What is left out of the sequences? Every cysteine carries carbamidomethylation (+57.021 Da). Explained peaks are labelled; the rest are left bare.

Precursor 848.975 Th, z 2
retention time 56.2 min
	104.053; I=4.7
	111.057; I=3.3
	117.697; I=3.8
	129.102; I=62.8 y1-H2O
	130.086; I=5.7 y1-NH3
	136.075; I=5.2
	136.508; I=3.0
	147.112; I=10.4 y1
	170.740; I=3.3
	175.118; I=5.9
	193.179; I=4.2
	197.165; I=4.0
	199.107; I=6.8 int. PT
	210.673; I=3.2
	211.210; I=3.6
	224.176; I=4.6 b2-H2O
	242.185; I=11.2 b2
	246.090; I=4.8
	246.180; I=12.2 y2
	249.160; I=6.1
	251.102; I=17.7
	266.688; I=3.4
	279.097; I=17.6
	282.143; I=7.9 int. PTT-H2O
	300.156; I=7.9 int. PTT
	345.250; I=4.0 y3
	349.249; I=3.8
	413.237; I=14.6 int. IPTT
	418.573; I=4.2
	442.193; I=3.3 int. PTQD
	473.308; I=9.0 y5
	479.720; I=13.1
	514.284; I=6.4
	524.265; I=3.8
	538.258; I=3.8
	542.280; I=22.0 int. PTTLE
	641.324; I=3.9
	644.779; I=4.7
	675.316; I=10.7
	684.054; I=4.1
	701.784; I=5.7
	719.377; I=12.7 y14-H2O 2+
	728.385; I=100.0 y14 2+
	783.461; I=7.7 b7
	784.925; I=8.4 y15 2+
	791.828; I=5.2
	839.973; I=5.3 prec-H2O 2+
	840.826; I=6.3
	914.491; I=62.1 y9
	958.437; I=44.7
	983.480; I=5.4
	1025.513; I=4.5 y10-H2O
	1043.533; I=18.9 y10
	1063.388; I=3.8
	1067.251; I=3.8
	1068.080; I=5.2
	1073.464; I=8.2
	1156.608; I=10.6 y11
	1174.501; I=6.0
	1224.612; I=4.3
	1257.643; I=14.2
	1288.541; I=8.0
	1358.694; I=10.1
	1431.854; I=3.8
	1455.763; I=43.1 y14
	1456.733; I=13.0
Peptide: KIPTTLEPTQDGAVVK (high)
Elemental formula: C75H129N19O25 | Calculated monoisotopic mass: 1695.9407 Da | Matched intensity: 60% | Backbone bonds with an ion: 9 of 15 | Measured neutral mass: 1695.935 Da | Residues the ladder does not order: P3-T5, P8-D11, G12-A13
Further peaks fit a co-eluting peptide: DYMNTDPADHDFTR [z=2] - 175.118 (y1), 279.097 (b2), 538.258 (y4), 675.316 (y5), 958.437 (y8), 1073.464 (y9), 1174.501 (y10)

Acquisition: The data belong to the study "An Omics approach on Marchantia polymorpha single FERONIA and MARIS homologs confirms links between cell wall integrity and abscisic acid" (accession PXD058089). The sample derives from Marchantia polymorpha. Sample conditions: run type: fraction series; material: thallus with rhizoids; pooled conditions: Tak-1, Tak-2, Mpfer-1, Mpmri-1; extract: strong cation exchange fractionation; fraction: SCX fraction 6. Peptides were generated by digestion with trypsin. Tandem mass spectra were obtained on Q Exactive Plus by means of HCD fragmentation.